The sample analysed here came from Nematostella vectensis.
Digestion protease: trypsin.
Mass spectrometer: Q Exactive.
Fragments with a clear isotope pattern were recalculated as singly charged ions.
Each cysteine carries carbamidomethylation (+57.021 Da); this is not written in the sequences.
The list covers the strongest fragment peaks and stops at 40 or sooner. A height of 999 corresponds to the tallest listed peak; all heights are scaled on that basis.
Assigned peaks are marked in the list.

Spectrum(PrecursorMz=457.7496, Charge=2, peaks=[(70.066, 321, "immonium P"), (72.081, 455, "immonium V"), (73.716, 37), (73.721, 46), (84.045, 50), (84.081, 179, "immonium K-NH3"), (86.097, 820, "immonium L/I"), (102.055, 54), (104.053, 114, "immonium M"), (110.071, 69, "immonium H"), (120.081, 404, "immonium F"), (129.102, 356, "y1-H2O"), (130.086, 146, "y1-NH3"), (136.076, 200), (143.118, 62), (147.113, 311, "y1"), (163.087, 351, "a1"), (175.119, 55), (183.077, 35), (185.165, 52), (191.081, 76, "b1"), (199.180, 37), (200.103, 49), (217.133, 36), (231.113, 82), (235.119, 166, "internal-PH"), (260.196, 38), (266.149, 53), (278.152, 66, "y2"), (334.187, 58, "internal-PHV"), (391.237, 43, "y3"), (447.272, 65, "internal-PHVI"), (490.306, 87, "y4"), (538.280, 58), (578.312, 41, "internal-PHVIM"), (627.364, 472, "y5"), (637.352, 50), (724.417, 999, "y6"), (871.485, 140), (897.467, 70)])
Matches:
  (carb)-FPHVIMK: 90%
Molecular formula: C43H67N11O9S
Error: +0.3 ppm
Matched intensity: 82%
Bond coverage: 6 of 6
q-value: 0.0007
Precursor neutral mass: 913.485 Da
Order not fixed by the main ion series: none